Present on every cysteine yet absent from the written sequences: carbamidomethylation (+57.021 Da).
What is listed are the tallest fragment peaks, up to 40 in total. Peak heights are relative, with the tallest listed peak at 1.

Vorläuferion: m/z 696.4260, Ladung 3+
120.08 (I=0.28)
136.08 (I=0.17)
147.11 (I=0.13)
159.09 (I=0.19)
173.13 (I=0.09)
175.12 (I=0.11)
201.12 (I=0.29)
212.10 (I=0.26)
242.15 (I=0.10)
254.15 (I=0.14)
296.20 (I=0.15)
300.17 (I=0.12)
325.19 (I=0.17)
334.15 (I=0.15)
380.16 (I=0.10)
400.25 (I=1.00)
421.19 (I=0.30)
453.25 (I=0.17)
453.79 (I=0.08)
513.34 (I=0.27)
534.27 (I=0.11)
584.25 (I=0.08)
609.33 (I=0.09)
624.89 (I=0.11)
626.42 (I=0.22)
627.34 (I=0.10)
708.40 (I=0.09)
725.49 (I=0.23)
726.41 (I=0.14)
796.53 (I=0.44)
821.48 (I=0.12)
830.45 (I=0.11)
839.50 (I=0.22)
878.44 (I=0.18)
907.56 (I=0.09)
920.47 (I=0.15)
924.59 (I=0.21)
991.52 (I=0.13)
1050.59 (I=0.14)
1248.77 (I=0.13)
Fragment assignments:
y1 +K: 147.11
y3 +PK(+27.99): 400.25
y4 +L: 513.34
y5 +L: 626.42
y6 +V: 725.49
y7 +A: 796.53
y8 +Q: 924.59
y11 +PNI: 1248.77
y11^2: 624.89
b2 +VT: 201.12
b7: 627.34
b8 +V: 726.41
b9 +L: 839.50
b11 +PN: 1050.59
y8-NH3: 907.56
b3-H2O: 296.20
b7-H2O: 609.33
b8-H2O: 708.40
b9-H2O: 821.48
a2: 173.13
int PN: 212.10
int IQ: 242.15
int PK(+27.99): 254.15
int LPN: 325.19
int PNIQ: 453.25
Interpretation: VTIAQGGVLPNIQAVLLPK(+27.99)K
How sure: 90%
Runners-up: n/a
PTMs: formylation on K19
Formula: C96H167N25O26
Mass error: +2.3 ppm
Backbone bonds with an ion: 12 of 19
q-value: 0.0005
Neutral mass: 2086.256 Da
Order not fixed by the main ion series: V1-T2, I3-G7, P10-N11, P18-K19

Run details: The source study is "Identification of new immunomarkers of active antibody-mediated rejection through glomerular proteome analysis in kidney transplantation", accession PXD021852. Taxonomy: Homo sapiens. Sample conditions: material: laser-microdissected glomeruli from FFPE kidney allograft biopsy. Protease for the digest: trypsin. Mass spectrometer used: Orbitrap Fusion Lumos.